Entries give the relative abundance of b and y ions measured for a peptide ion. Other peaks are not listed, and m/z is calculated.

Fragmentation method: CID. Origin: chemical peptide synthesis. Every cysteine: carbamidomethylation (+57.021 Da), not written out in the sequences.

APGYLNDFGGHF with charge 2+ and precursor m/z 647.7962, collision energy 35
226.1186;0.030 [b3]
303.1452;0.060 [y2]
360.1666;0.030 [y3]
389.1819;0.100 [b4]
417.1881;0.100 [y4]
453.7089;0.020 [y8(2+)]
502.2660;0.120 [b5]
535.2405;0.030 [y9(2+)]
563.7513;0.040 [y10(2+)]
564.2565;0.290 [y5]
565.2567;0.440 [b11(2+)]
612.2776;1.000 [y11(2+)]
616.3090;0.320 [b6]
679.2834;0.110 [y6]
731.3359;0.220 [b7]
793.3264;0.370 [y7]
878.4043;0.040 [b8]
906.4105;0.450 [y8]
935.4258;0.020 [b9]
992.4472;0.070 [b10]
1069.4738;0.060 [y9]
1126.4952;0.220 [y10]
1129.5061;0.010 [b11]

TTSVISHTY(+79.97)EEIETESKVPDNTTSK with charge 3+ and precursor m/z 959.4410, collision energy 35
335.1925;0.030 [y3]
381.6851;0.010 [y7(2+)]
389.2031;0.030 [b4]
431.2193;0.020 [y8(2+)]
436.2402;0.040 [y4]
495.2667;0.010 [y9(2+)]
502.2871;0.040 [b5]
535.7313;0.020 [b9(2+)]
538.7828;0.060 [y10(2+)]
550.2831;0.250 [y5]
589.3192;0.020 [b6]
600.2526;0.020 [b10(2+)]
603.3041;0.020 [y11(2+)]
653.8279;0.090 [y12(2+)]
664.7739;0.070 [b11(2+)]
665.3101;0.050 [y6]
718.3492;0.040 [y13(2+)]
721.3160;0.040 [b12(2+)]
726.3781;0.050 [b7]
762.3629;1.000 [y7]
774.8912;0.070 [y14(2+)]
827.4258;0.100 [b8]
836.3611;0.020 [b14(2+)]
839.4125;0.030 [y15(2+)]
861.4312;0.460 [y8]
900.8824;0.030 [b15(2+)]
903.9338;0.020 [y16(2+)]
944.3984;0.080 [b16(2+)]
989.5262;0.090 [y9]
1008.4459;0.060 [b17(2+)]
1025.4486;0.040 [y17(2+)]
1057.9801;0.350 [b18(2+)]
1070.4554;0.030 [b9]
1075.9725;0.040 [y18(2+)]
1076.5582;0.190 [y10]
1106.5065;0.020 [b19(2+)]
1144.5020;0.100 [y19(2+)]
1164.0200;0.060 [b20(2+)]
1188.0179;0.300 [y20(2+)]
1199.4980;0.050 [b10]
1205.6008;0.050 [y11]
1221.0414;0.040 [b21(2+)]
1244.5599;0.130 [y21(2+)]
1271.5653;0.030 [b22(2+)]
1306.6486;0.070 [y12]
1328.5406;0.100 [b11]
1337.6102;0.020 [y23(2+)]
1435.6910;0.040 [y13]
1441.6246;0.110 [b12]
1570.6672;0.110 [b13]
1800.7576;0.060 [b15]

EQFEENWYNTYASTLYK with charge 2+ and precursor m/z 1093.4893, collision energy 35
310.1761;0.020 [y2]
405.1768;0.020 [b3]
423.2602;0.070 [y3]
473.7477;0.120 [y8(2+)]
524.3079;0.100 [y4]
534.2195;0.040 [b4]
611.3399;0.240 [y5]
612.3008;0.090 [y10(2+)]
663.2620;0.050 [b5]
682.3770;0.340 [y6]
705.3405;0.030 [y11(2+)]
777.3050;0.060 [b6]
845.4404;0.320 [y7]
891.4045;0.010 [y14(2+)]
946.4880;0.630 [y8]
963.3843;0.160 [b7]
964.9387;0.160 [y15(2+)]
1028.9680;0.050 [y16(2+)]
1060.5310;0.710 [y9]
1126.4476;0.120 [b8]
1223.5942;1.000 [y10]
1240.4906;0.040 [b9]
1341.5382;0.080 [b10]
1409.6736;0.360 [y11]
1504.6016;0.070 [b11]
1523.7166;0.410 [y12]
1575.6387;0.080 [b12]
1652.7592;0.170 [y13]
1662.6707;0.030 [b13]
1763.7184;0.020 [b14]
1781.8018;0.080 [y14]
1876.8025;0.020 [b15]
1928.8701;0.060 [y15]

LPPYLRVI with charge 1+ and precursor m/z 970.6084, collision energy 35
387.2714;0.040 [y3]
471.2602;0.210 [b4]
500.3555;0.050 [y4]
584.3442;0.190 [b5]
663.4188;0.130 [y5]
740.4454;0.890 [b6]
760.4716;0.280 [y6]
839.5138;0.560 [b7]
857.5244;1.000 [y7]

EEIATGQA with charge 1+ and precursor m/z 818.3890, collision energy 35
259.0925;0.020 [b2]
275.1350;0.020 [y3]
372.1765;0.020 [b3]
376.1827;0.240 [y4]
443.2137;0.060 [b4]
447.2198;0.280 [y5]
544.2613;0.250 [b5]
560.3038;0.280 [y6]
601.2828;0.200 [b6]
729.3414;1.000 [b7]